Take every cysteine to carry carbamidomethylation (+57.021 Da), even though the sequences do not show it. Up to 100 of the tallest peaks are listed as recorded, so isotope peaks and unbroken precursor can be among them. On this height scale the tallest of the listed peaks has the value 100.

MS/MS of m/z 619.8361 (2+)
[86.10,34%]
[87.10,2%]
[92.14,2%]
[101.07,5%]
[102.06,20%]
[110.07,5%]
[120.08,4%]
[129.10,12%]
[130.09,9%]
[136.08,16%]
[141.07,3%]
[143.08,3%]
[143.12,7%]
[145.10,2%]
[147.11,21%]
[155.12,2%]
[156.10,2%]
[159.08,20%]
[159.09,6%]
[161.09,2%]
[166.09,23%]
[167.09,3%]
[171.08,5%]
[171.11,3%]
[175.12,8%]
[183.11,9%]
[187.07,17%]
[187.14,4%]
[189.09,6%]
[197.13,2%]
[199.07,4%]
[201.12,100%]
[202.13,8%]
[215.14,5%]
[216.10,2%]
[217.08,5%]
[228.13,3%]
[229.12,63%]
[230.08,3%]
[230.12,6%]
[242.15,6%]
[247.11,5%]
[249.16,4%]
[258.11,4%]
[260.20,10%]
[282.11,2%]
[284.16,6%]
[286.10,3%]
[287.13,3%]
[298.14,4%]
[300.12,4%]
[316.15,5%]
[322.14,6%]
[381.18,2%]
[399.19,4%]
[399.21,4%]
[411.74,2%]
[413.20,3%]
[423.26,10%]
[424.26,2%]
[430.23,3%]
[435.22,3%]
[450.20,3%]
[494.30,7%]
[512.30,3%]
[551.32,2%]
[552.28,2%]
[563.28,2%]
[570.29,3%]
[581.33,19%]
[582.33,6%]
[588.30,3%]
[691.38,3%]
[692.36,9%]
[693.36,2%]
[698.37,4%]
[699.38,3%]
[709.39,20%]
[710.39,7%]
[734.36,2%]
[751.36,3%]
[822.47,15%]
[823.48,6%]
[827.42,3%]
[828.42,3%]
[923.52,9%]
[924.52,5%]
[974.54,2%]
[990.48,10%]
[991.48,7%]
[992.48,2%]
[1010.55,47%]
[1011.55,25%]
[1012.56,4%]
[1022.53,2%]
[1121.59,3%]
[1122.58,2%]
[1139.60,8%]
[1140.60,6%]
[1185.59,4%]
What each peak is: 86.10 imm L/I | 87.10 imm L/I 13C | 101.07 imm Q | 102.06 imm E | 129.10 y1-H2O | 130.09 y1-NH3 | 136.08 imm Y | 141.07 int SA-H2O | 147.11 y1 | 159.08 int SA | 161.09 int ST-CO | 171.08 int ST-H2O | 187.14 int TL-CO | 189.09 int ST | 197.13 int TL-H2O | 199.07 int ES-H2O | 201.12 a2 | 202.13 a2 13C | 215.14 int TL | 216.10 int QS | 217.08 int ES | 229.12 b2 | 230.12 b2 13C | 242.15 int LQ | 260.20 y2 | 287.13 int QSA | 298.14 b3-H2O | 316.15 b3 | 322.14 int SAY | 399.19 b4-H2O | 411.74 y7++ | 423.26 y3 | 424.26 y3 13C | 430.23 int STLQ | 435.22 int SAYI | 450.20 int QSAY | 494.30 y4 | 581.33 y5 | 582.33 y5 13C | 691.38 y6-H2O | 692.36 y6-NH3 | 693.36 y6-NH3 13C | 709.39 y6 | 710.39 y6 13C | 822.47 y7 | 823.48 y7 13C | 923.52 y8 | 924.52 y8 13C | 1010.55 y9 | 1011.55 y9 13C | 1012.56 y9 13C2 | 1121.59 y10-H2O | 1122.58 y10-H2O 13C | 1139.60 y10 | 1140.60 y10 13C
Top hit: VESTLQSAYIK
Posterior probability: 0.99
Modifications: none; Molecular formula: C55H91N13O19; Error: +1.8 ppm; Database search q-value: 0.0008; Taxon: Acetivibrio thermocellus

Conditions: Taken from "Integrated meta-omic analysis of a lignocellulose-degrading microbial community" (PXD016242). The sample: organism: SEM1b microbial consortium (Ruminiclostridium thermocellum, Coprothermobacter proteolyticus, Methanothermobacter thermautotrophicus and others); material: cells from culture; medium: spruce cellulose medium; time: 38 h. The peptides come from proteins digested with trypsin. Acquisition details: instrument Q Exactive, fragmentation HCD.